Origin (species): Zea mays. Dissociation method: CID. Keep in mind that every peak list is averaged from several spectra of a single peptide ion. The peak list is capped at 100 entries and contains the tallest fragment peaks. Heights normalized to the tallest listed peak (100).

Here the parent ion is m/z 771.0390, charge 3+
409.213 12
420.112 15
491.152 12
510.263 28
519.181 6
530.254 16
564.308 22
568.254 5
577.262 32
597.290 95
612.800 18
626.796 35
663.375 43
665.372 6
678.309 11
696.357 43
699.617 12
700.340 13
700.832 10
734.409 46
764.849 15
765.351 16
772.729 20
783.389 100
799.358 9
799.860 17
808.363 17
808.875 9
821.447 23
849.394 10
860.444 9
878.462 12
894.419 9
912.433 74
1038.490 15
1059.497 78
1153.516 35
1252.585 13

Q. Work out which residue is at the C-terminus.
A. Arginine (R).

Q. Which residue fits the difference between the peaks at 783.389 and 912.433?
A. Observed difference: 129.044. Matching residue: glutamate (E). Residue mass: 129.043.

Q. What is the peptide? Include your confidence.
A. AHILEVASGC[Carbamidomethyl]DVFESVSTYAR
How sure: 99%

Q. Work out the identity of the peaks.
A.
783.389	y7
597.290	y5
1059.497	y9
912.433	y8
734.409	b7
696.357	y6
663.375	b6
1153.516	b11
626.796	b12^2
577.262	b11^2
510.263	y4
821.447	b8
564.308	b5
808.363	b15^2
799.860	b15-18^2 13C
765.351	prec-17^3
530.254	y9^2
420.112	internal SGC[Carbamidomethyl]D
1038.490	b10
764.849	b14^2
1252.585	b12
878.462	b9
409.213	y3
808.875	b15^2 13C
860.444	b9-18
799.358	b15-18^2
894.419	y8-18
568.254	b11-18^2

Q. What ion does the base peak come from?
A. The signal at m/z 783.389 is annotated y7: the last 7 residues (SVSTYAR), charge 1+.

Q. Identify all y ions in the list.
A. y3, y4, y5, y6, y7, y8 and y9.

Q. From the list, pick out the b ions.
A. b5, b6, b7, b8, b9, b10, b11, b12, b14 and b15.

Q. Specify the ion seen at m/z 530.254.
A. m/z 530.254 is identified as y9^2, representing the last 9 residues (FESVSTYAR), charge 2+.